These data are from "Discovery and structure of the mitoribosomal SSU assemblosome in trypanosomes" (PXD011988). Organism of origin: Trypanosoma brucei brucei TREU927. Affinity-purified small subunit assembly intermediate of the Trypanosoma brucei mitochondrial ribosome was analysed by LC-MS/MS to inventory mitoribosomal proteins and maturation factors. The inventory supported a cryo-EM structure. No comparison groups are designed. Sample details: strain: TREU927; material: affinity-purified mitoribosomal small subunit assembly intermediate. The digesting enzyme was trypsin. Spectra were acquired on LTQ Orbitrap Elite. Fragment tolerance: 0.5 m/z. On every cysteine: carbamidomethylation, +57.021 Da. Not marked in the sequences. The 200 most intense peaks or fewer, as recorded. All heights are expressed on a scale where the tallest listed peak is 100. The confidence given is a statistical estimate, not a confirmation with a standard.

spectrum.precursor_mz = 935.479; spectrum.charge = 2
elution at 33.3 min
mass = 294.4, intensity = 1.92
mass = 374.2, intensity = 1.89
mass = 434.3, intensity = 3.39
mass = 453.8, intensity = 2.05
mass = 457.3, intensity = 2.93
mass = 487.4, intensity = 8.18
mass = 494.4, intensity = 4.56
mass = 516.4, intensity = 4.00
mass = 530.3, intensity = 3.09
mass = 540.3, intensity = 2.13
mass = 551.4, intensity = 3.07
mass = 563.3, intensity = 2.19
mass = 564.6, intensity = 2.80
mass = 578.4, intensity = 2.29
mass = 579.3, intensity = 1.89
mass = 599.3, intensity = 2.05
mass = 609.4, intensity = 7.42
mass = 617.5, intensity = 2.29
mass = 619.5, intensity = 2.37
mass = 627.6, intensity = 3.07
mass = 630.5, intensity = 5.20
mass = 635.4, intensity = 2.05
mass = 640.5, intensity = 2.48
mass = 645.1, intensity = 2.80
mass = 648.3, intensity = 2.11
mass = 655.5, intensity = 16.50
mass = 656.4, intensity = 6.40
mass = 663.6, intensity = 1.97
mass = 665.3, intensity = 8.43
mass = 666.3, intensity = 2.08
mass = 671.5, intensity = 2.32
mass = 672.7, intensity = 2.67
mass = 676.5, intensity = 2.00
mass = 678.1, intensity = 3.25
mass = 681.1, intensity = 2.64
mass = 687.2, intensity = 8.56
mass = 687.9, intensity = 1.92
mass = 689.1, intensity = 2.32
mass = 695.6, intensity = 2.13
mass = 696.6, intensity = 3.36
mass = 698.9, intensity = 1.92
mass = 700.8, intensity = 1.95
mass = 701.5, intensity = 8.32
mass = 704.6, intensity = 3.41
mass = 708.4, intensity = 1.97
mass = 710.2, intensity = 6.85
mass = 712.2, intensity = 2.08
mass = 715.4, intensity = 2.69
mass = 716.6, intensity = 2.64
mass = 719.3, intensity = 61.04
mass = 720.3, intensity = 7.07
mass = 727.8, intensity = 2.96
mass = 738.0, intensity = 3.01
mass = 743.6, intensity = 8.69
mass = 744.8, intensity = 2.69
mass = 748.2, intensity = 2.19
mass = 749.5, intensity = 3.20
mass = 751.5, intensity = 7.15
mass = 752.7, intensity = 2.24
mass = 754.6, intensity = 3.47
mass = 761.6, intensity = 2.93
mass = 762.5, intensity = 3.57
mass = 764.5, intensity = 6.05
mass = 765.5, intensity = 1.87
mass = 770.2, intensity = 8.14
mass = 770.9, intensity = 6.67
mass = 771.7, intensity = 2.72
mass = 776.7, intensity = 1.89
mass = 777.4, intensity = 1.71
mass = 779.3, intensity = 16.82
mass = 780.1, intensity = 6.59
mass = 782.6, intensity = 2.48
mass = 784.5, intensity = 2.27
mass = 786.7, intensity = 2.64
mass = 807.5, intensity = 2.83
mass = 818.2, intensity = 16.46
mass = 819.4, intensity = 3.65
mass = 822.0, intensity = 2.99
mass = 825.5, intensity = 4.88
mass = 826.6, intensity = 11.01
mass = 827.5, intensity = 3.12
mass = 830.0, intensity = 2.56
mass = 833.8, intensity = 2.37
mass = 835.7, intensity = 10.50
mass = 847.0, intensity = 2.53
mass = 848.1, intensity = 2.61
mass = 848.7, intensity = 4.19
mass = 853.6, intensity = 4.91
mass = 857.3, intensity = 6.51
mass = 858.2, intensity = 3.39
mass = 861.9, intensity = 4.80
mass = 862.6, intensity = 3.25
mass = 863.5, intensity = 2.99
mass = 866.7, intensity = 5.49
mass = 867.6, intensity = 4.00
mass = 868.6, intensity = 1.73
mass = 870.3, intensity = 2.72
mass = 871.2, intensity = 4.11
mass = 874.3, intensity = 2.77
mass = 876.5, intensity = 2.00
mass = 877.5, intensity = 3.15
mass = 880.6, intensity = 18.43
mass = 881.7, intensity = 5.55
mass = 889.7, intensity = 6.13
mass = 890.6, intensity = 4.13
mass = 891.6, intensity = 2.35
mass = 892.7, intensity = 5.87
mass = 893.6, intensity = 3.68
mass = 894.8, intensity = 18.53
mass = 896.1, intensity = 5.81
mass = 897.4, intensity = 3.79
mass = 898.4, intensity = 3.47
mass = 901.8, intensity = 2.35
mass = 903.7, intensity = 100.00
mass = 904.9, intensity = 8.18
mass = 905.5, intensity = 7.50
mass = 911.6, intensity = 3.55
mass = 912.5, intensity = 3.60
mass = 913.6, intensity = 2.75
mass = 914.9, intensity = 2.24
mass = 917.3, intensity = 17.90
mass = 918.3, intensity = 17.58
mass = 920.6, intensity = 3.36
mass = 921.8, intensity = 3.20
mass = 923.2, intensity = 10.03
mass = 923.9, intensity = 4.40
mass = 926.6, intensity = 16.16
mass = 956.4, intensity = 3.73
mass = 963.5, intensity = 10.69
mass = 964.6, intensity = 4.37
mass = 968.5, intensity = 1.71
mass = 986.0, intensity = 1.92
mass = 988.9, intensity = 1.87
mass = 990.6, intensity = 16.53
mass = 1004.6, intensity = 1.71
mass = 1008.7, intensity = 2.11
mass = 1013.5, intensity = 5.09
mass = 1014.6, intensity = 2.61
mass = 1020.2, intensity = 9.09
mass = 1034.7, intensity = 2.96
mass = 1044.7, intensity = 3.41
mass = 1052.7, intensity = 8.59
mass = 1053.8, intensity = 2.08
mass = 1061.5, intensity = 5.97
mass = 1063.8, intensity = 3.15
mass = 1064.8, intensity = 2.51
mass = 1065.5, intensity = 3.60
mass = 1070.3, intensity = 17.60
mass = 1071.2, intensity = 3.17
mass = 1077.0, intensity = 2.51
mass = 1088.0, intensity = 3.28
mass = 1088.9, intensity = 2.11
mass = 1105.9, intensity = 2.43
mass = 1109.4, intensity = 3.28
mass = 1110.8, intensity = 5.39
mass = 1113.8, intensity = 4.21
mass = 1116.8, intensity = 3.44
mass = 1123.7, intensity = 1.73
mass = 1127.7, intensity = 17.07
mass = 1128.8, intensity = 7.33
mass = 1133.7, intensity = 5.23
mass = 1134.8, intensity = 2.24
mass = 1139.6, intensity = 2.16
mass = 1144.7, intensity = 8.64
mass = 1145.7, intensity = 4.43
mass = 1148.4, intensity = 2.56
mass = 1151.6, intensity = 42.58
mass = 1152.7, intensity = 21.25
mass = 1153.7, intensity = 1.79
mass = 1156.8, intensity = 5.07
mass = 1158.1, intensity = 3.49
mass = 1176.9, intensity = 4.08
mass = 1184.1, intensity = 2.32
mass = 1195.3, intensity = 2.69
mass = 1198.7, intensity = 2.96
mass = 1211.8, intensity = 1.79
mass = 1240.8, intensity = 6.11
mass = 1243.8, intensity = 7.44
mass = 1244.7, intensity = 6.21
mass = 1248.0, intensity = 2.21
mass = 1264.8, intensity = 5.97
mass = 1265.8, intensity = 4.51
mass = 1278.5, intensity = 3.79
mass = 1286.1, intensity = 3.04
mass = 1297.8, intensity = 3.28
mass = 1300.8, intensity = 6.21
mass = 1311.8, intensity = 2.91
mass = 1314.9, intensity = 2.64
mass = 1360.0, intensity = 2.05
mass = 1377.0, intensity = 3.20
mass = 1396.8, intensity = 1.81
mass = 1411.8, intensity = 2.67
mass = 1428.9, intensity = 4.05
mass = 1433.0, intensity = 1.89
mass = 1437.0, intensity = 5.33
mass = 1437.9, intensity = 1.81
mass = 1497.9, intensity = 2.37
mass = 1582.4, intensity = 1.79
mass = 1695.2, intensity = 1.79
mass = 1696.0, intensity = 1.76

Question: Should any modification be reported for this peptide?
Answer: Yes. To be listed: oxidation on M14.

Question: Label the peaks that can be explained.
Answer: [(719.3, "y7"), (1151.6, "b11"), (1152.7, "b11 13C"), (880.6, "b8"), (1127.7, "y11"), (990.6, "y10"), (926.6, "p-H2O^2+"), (963.5, "b9-H2O"), (743.6, "b7"), (1052.7, "b10"), (701.5, "y7-H2O"), (1128.8, "y11 13C"), (720.3, "y7 13C"), (889.7, "y9"), (1240.8, "y12"), (881.7, "b8 13C"), (1437.0, "y14"), (1133.7, "b11-H2O"), (630.5, "b6"), (890.6, "y9 13C"), (434.3, "b4"), (1053.8, "b10 13C"), (1437.9, "y14 13C")]

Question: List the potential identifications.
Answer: FGNDPVLHTAVPTM(+15.99)LGGK (prob. 99%)

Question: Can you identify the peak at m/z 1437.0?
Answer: The peak at m/z 1437.0 is the ion y14, which here means the last 14 residues (PVLHTAVPTMLGGK), charge 1+.

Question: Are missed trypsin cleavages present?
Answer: Zero.

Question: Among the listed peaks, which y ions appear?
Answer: y7, y9, y10, y11, y12 and y14.